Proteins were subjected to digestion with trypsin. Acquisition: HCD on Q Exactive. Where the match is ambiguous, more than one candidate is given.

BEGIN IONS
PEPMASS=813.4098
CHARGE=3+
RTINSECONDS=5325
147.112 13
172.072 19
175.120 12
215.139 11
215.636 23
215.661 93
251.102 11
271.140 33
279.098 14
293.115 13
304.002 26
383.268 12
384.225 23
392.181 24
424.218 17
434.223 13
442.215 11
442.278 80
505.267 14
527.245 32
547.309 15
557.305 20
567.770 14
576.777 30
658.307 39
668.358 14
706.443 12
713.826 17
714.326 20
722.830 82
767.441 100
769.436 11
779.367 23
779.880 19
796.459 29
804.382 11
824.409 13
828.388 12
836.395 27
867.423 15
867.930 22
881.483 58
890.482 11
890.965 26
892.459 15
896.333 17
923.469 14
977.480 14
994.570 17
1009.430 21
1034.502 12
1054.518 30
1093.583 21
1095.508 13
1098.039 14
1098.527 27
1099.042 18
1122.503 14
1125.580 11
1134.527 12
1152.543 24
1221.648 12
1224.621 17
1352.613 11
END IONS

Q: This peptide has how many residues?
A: Residue count: 21.

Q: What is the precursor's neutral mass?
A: That works out to 2437.208 Da: (m/z − 1.00728) × 3.

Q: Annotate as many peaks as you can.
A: 175.120 -> y1 | 293.115 -> YE internal | 384.225 -> y7(2+) | 392.181 -> VYE internal | 442.278 -> y4 | 505.267 -> VYEL internal | 527.245 -> b9(2+) | 557.305 -> y5 | 567.770 -> b10-18(2+) | 576.777 -> b10(2+) | 658.307 -> b11(2+) | 713.826 -> b12-18(2+) | 714.326 -> b12-18(2+) M+1 | 722.830 -> b12(2+) | 767.441 -> y7 | 779.367 -> b13(2+) | 836.395 -> b14(2+) | 881.483 -> y8 | 994.570 -> y9 | 1134.527 -> b10-18 | 1152.543 -> b10

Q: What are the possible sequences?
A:
  EGALHREEMVYELNPLDPLGR 99%

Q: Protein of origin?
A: Complement C4 (C4, P01030), residues 934 to 954; number of other genes with the same peptide: 1.